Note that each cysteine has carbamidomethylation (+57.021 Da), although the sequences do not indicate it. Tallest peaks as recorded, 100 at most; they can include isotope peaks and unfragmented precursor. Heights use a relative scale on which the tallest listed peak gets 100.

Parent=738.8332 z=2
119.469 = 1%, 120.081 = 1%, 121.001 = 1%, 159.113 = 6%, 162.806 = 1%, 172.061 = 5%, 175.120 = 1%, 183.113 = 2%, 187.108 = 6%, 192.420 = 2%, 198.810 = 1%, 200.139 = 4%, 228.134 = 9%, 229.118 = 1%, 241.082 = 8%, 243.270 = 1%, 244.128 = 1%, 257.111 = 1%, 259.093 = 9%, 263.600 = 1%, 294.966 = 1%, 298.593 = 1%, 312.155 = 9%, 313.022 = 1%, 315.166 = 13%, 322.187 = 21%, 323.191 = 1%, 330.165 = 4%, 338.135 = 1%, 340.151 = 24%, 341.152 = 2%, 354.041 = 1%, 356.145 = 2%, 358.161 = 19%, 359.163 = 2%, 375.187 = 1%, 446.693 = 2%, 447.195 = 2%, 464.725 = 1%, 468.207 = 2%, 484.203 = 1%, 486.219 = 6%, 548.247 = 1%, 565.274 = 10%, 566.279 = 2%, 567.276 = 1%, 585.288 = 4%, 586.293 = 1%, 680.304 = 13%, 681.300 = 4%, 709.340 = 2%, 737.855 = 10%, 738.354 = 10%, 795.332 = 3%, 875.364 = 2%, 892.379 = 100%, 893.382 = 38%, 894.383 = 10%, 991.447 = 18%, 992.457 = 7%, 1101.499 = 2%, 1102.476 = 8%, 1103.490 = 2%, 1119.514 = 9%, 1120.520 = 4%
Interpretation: [Acetyl]-ESVQVPDDQDFR
Confidence in the match: near certain
Error: -0.7 ppm
Protein's organism: Homo sapiens
Observed mass: 1475.652 Da
Order not shown by the fragments: Q9-D10
Assignments:
120.081,Imm-F
159.113,SV-CO internal
172.061,b1
175.120,y1
187.108,SV internal
200.139,VQ-CO internal
228.134,VQ internal
241.082,b2-H2O
259.093,b2
312.155,VPD internal
315.166,SVQ internal
322.187,y2
323.191,y2 M+1
330.165,a3
340.151,b3-H2O
341.152,b3-H2O M+1
358.161,b3
359.163,b3 M+1
446.693,y7^2
468.207,b4-H2O
486.219,b4
548.247,y4-NH3
565.274,y4
566.279,y4 M+1
585.288,b5
586.293,b5 M+1
680.304,y5
795.332,y6
892.379,y7
893.382,y7 M+1
894.383,y7 M+2
991.447,y8
992.457,y8 M+1
1101.499,y9-H2O
1102.476,y9-NH3
1119.514,y9
1120.520,y9 M+1

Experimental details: Taxon: Homo sapiens. Proteins were digested with trypsin. The method of fragmentation was HCD.